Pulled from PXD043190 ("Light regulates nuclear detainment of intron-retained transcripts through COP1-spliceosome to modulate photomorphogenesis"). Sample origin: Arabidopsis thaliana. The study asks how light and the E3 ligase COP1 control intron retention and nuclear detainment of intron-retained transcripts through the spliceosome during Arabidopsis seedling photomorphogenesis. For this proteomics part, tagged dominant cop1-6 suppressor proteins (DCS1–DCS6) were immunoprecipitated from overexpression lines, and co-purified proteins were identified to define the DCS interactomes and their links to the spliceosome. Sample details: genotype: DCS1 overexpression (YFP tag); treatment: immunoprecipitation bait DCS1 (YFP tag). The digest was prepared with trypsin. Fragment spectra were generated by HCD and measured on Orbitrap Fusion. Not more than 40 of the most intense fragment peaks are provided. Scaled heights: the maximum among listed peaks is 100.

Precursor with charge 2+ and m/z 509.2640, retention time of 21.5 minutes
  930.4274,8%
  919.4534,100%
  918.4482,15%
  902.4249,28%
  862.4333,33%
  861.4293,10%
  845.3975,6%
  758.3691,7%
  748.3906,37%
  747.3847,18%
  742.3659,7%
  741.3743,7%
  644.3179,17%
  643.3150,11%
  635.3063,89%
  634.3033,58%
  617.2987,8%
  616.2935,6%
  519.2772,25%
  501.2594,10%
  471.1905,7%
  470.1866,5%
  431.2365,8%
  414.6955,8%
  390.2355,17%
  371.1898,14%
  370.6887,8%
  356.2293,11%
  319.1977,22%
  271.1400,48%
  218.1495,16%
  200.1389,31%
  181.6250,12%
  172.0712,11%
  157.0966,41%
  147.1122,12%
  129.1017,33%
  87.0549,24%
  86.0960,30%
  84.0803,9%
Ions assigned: y1+ at 147.1122 | y2+ at 218.1495 | y3+ at 319.1977 | y4+ at 390.2355 | y5+ at 519.2772 | y6+ at 634.3033 | y7+ at 747.3847 | y8+ at 861.4293 | y9+ at 918.4482 | b2+ at 157.0966 | b3+ at 271.1400 | y2-H2O+ at 200.1389 | y5-H2O+ at 501.2594 | y6-H2O+ at 616.2935 | a2+ at 129.1017 | internal GN at 172.0712 | imm K-NH3 at 84.0803 | imm L/I at 86.0960 | imm N at 87.0549
Peptide call: VGNIDEATAK
Conf.: 0.99
Next best: none
PTMs: none
Chemical formula: C42H72N12O17
Error: -0.4 ppm
Share of listed intensity explained: 50%
Cleavages seen: 9 of 9
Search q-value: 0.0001
Species: Arabidopsis thaliana
Observed mass: 1016.513 Da
Cleavage: one end was not made by the enzyme
Order not fixed by the main ion series: none